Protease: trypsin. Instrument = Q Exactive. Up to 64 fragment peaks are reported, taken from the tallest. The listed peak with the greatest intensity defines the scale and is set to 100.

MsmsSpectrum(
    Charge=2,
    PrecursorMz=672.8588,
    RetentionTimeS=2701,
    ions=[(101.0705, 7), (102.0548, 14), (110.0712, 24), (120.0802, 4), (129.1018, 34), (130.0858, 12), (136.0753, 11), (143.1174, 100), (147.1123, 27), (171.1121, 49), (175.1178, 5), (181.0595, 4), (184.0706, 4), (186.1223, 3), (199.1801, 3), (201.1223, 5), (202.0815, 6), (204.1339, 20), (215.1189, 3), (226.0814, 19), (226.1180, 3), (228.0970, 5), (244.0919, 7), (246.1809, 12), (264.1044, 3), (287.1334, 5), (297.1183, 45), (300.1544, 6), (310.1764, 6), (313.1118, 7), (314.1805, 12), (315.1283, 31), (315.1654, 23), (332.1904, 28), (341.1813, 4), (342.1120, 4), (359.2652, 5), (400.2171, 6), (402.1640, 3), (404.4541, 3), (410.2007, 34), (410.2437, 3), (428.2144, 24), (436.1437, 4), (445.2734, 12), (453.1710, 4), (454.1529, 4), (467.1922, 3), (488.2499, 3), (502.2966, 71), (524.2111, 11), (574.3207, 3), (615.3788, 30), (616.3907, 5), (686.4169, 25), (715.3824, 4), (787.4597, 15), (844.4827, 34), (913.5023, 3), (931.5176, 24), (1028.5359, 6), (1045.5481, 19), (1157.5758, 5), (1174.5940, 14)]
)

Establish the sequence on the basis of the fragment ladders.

The neutral mass is 1343.703 Da for the 2+ precursor at m/z 672.8588.

For the y series, read from the C-terminus and start from water plus a proton (19.018):
y1 147.1123: +128.0945 = K
y2 204.1339: +57.0216 = G
y3 332.1904: +128.0565 = Q
y4 445.2734: +113.0830 = L/I
y5 502.2966: +57.0232 = G
y6 615.3788: +113.0822 = L/I
y7 686.4169: +71.0381 = A
y8 787.4597: +101.0428 = T
y9 844.4827: +57.0230 = G
y10 931.5176: +87.0349 = S
y11 1045.5481: +114.0305 = N
y12 1174.5940: +129.0459 = E
Difference between MH+ and the last y ion: 170.12 = a gap (could be A + V, or G + L/I, in either order)

Take a proton (1.007) as the start and read the b series from the N-terminus:
b2 171.1121: +170.1048 = a gap (could be A + V, or G + L/I, in either order)
b3 300.1544: +129.0423 = E

What the steps support is [gap 170.1048]ENSGTALGLQGK; they leave the rest open. L stands for leucine or isoleucine, which have the same mass.

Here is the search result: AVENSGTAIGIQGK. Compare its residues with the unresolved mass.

AV weighs 170.106, for the gap of 170.1048.
Whole peptide: calculated 1343.704 Da, measured 1343.703.

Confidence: very strong
Fragment assignments:
ion	m/z
imm. Q	101.0705
imm. E	102.0548
y(1)-H2O	129.1018
y(1)-NH3	130.0858
a(2)	143.1174
y(1)	147.1123
b(2)	171.1121
int NS-H2O	184.0706
y(2)-H2O	186.1223
int NS	202.0815
y(2)	204.1339
int EN-H2O	226.0814
int EN	244.0919
b(3)	300.1544
y(3)-H2O	314.1805
y(3)-NH3	315.1654
y(3)	332.1904
y(4)	445.2734
y(5)	502.2966
y(6)	615.3788
y(7)	686.4169
y(8)	787.4597
y(9)	844.4827
y(10)-H2O	913.5023
y(10)	931.5176
y(11)-NH3	1028.5359
y(11)	1045.5481
y(12)-NH3	1157.5758
y(12)	1174.5940